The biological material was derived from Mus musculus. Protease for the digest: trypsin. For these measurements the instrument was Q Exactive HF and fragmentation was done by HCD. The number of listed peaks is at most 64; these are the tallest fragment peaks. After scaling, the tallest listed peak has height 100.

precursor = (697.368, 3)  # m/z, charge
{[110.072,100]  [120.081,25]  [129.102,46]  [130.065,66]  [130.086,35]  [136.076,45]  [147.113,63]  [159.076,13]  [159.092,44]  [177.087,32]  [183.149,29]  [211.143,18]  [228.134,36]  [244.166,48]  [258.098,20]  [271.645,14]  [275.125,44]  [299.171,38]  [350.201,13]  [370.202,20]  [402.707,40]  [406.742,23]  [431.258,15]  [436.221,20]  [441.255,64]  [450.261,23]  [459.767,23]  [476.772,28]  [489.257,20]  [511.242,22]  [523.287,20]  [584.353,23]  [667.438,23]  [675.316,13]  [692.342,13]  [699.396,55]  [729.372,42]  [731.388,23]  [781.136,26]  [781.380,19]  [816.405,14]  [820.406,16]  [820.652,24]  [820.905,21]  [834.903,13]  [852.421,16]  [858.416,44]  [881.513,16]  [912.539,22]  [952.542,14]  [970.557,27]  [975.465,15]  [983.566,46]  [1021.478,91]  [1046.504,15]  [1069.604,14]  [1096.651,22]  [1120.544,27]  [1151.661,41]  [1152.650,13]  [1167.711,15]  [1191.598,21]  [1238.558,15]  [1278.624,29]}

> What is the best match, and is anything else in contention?
- HHITPLLSAVYEGHVSCVK: 0.99

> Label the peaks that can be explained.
{"110.072": "imm(H)", "129.102": "y1-H2O+", "130.086": "y1-NH3+", "136.076": "imm(Y)", "147.113": "y1+", "159.076": "SA internal", "183.149": "PL-CO internal", "211.143": "PL internal", "275.125": "b2+", "350.201": "b6++", "370.202": "b3-H2O+", "406.742": "b7++", "436.221": "y4+", "441.255": "b8-H2O++", "450.261": "b8++", "476.772": "b9-H2O++", "489.257": "b4+", "511.242": "y9++", "699.396": "b6+", "729.372": "y7+", "858.416": "y8+", "952.542": "b9-H2O+", "970.557": "b9+", "1021.478": "y9+", "1069.604": "b10+", "1120.544": "y10+", "1191.598": "y11+", "1278.624": "y12+"}
Probable co-eluting peptide: GAVAIADAVRGGLPK [z=2] - b3+ 228.134, y2+ 244.166, b4+ 299.171, y10+ 983.566, y11+ 1096.651, b13+ 1151.661